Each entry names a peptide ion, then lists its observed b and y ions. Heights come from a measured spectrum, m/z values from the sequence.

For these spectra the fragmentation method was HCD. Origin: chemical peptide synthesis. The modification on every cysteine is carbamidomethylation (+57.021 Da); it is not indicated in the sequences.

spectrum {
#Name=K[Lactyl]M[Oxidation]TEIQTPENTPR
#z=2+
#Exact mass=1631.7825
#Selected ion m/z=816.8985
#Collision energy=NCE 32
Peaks
175.119=20 [y(1)]
272.172=22 [y(2)]
348.159=47 [b(2)]
373.219=22 [y(3)]
410.199=3 [b(6)++]
449.206=16 [b(3)]
487.262=33 [y(4)]
528.278=11 [y(9)++]
578.249=28 [b(4)]
616.305=7 [y(5)]
691.333=10 [b(5)]
713.358=100 [y(6)]
814.405=45 [y(7)]
819.392=4 [b(6)]
920.439=8 [b(7)]
942.464=97 [y(8)]
1055.548=44 [y(9)]
1184.591=60 [y(10)]
1285.638=84 [y(11)]
1432.674=7 [y(12)]
}

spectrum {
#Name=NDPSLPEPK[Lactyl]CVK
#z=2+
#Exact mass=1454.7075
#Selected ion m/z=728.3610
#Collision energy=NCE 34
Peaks
147.113=33 [y(1)]
230.077=100 [b(2)]
246.181=10 [y(2)]
327.130=52 [b(3)]
414.162=29 [b(4)]
527.246=31 [b(5)]
}

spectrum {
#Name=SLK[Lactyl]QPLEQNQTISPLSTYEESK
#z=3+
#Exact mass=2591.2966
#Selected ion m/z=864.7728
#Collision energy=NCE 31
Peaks
147.113=47 [y(1)]
201.123=35 [b(2)]
234.145=25 [y(2)]
363.187=7 [y(3)]
401.239=80 [b(3)]
434.742=8 [b(7)++]
492.230=11 [y(4)]
527.259=41 [y(9)++]
529.298=46 [b(4)]
555.793=2 [b(9)++]
570.775=9 [y(10)++]
619.822=2 [b(10)++]
626.351=1 [b(5)]
627.317=1 [y(11)++]
655.293=24 [y(5)]
670.346=9 [b(11)++]
677.840=4 [y(12)++]
739.435=14 [b(6)]
756.341=34 [y(6)]
770.404=8 [b(13)++]
843.373=27 [y(7)]
868.477=7 [b(7)]
918.989=3 [b(16)++]
956.457=18 [y(8)]
996.536=18 [b(8)]
1032.510=20 [y(18)++]
1053.510=86 [y(9)]
1096.540=4 [y(19)++]
1110.579=1 [b(9)]
1140.542=100 [y(10)]
1238.638=9 [b(10)]
1253.626=34 [y(11)]
1339.685=9 [b(11)]
1354.674=18 [y(12)]
1482.732=3 [y(13)]
}

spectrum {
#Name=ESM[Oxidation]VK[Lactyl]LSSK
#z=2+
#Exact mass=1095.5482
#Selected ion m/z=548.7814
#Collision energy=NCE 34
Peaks
147.113=47 [y(1)]
217.082=8 [b(2)]
234.145=24 [y(2)]
321.177=80 [y(3)]
367.226=6 [y(6)++]
434.261=75 [y(4)]
440.744=6 [y(7)++]
634.377=100 [y(5)]
733.445=65 [y(6)]
880.481=12 [y(7)]
}

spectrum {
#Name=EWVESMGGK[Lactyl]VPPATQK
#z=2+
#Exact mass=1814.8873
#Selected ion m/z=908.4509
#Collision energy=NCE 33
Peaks
147.113=4 [y(1)]
275.171=1 [y(2)]
316.129=12 [b(2)]
376.219=6 [y(3)]
415.198=4 [b(3)]
447.256=2 [y(4)]
544.240=1 [b(4)]
544.309=9 [y(5)]
631.272=1 [b(5)]
641.362=100 [y(6)]
740.430=8 [y(7)]
819.334=1 [b(7)]
940.546=1 [y(8)]
997.568=3 [y(9)]
1054.589=9 [y(10)]
1076.472=2 [b(9)]
1185.630=4 [y(11)]
1272.662=4 [y(12)]
1401.704=2 [y(13)]
1500.773=1 [y(14)]
}

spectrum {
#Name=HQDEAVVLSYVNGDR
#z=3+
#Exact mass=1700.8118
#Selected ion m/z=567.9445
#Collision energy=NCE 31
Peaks
175.119=28 [y(1)]
191.079=18 [b(3)++]
266.125=12 [b(2)]
280.643=1 [y(5)++]
290.146=44 [y(2)]
340.654=6 [b(6)++]
347.167=12 [y(3)]
362.175=2 [y(6)++]
381.152=6 [b(3)]
390.188=10 [b(7)++]
405.691=1 [y(7)++]
446.730=3 [b(8)++]
461.210=42 [y(4)]
490.246=3 [b(9)++]
510.194=8 [b(4)]
560.279=53 [y(5)]
571.777=1 [b(10)++]
581.231=50 [b(5)]
680.300=100 [b(6)]
723.342=37 [y(6)]
764.357=2 [b(14)++]
779.368=59 [b(7)]
810.374=79 [y(7)]
892.452=6 [b(8)]
923.458=32 [y(8)]
979.484=4 [b(9)]
1022.527=5 [y(9)]
}

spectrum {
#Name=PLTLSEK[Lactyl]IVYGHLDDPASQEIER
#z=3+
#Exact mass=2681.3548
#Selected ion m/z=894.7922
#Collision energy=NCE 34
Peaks
175.119=28 [y(1)]
211.144=39 [b(2)]
304.162=5 [y(2)]
312.192=31 [b(3)]
417.246=5 [y(3)]
425.276=3 [b(4)]
546.288=5 [y(4)]
705.336=7 [y(12)++]
733.847=3 [y(13)++]
761.379=7 [y(6)]
815.379=7 [y(14)++]
832.416=3 [y(7)]
841.467=4 [b(7)]
864.913=5 [y(15)++]
921.455=5 [y(16)++]
929.469=100 [y(8)]
954.551=3 [b(8)]
1021.513=8 [y(17)++]
1044.496=21 [y(9)]
1086.034=4 [y(18)++]
1129.550=16 [y(19)++]
1159.523=26 [y(10)]
1236.616=8 [y(21)++]
1272.607=22 [y(11)]
1293.158=3 [y(22)++]
1409.666=9 [y(12)]
1466.687=22 [y(13)]
1629.750=17 [y(14)]
1728.819=10 [y(15)]
}

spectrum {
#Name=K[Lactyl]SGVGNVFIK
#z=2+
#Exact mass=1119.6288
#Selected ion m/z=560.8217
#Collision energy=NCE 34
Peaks
147.113=54 [y(1)]
260.197=27 [y(2)]
288.155=39 [b(2)]
345.177=43 [b(3)]
407.265=43 [y(3)]
417.248=3 [y(8)++]
444.245=6 [b(4)]
501.267=5 [b(5)]
506.334=10 [y(4)]
615.310=8 [b(6)]
620.377=5 [y(5)]
677.398=65 [y(6)]
714.378=17 [b(7)]
776.466=13 [y(7)]
833.488=88 [y(8)]
861.446=10 [b(8)]
920.520=100 [y(9)]
}

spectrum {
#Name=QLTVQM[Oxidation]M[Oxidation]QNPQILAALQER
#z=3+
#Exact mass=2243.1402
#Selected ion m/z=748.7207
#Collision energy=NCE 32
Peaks
175.119=21 [y(1)]
242.150=26 [b(2)]
273.156=3 [y(4)++]
304.162=7 [y(2)]
343.198=7 [b(3)]
432.220=14 [y(3)]
442.266=9 [b(4)]
521.306=1 [y(9)++]
545.304=22 [y(4)]
569.833=23 [y(10)++]
570.325=19 [b(5)]
616.341=40 [y(5)]
626.854=1 [y(11)++]
687.378=82 [y(6)]
717.360=8 [b(6)]
800.462=100 [y(7)]
864.395=4 [b(7)]
913.547=56 [y(8)]
951.482=1 [y(16)++]
992.454=6 [b(8)]
1041.605=13 [y(9)]
1106.497=25 [b(9)]
1138.658=44 [y(10)]
1203.550=2 [b(10)]
1252.701=5 [y(11)]
1331.608=4 [b(11)]
1380.759=1 [y(12)]
1444.692=1 [b(12)]
}

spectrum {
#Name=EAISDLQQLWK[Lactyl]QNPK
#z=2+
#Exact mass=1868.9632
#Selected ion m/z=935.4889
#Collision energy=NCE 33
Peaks
147.113=22 [y(1)]
201.087=73 [b(2)]
244.166=69 [y(2)]
314.171=22 [b(3)]
358.208=55 [y(3)]
401.203=4 [b(4)]
486.267=46 [y(4)]
516.230=28 [b(5)]
629.314=16 [b(6)]
686.383=73 [y(5)]
757.373=8 [b(7)]
872.462=100 [y(6)]
885.431=8 [b(8)]
985.547=59 [y(7)]
998.515=10 [b(9)]
1113.605=50 [y(8)]
1241.664=35 [y(9)]
1354.748=11 [y(10)]
1469.775=16 [y(11)]
1556.807=23 [y(12)]
}

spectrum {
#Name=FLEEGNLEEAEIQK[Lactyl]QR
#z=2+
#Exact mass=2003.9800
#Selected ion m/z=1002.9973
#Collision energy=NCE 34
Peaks
175.119=47 [y(1)]
261.160=37 [b(2)]
303.178=23 [y(2)]
390.202=18 [b(3)]
503.294=26 [y(3)]
631.352=38 [y(4)]
744.436=43 [y(5)]
873.479=43 [y(6)]
944.516=61 [y(7)]
1073.559=66 [y(8)]
1202.601=100 [y(9)]
1315.685=45 [y(10)]
1429.728=13 [y(11)]
1486.750=51 [y(12)]
1615.792=22 [y(13)]
1744.835=12 [y(14)]
}

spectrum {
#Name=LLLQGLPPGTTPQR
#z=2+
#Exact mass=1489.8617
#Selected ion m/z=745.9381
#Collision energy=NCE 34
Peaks
175.119=7 [y(1)]
227.175=14 [b(2)]
340.259=3 [b(3)]
378.704=3 [y(7)++]
400.230=6 [y(3)]
427.230=16 [y(8)++]
468.318=1 [b(4)]
501.278=1 [y(4)]
525.340=5 [b(5)]
638.424=1 [b(6)]
659.347=2 [y(6)]
756.400=9 [y(7)]
853.453=100 [y(8)]
966.537=5 [y(9)]
1023.558=21 [y(10)]
1151.617=8 [y(11)]
1264.701=3 [y(12)]
}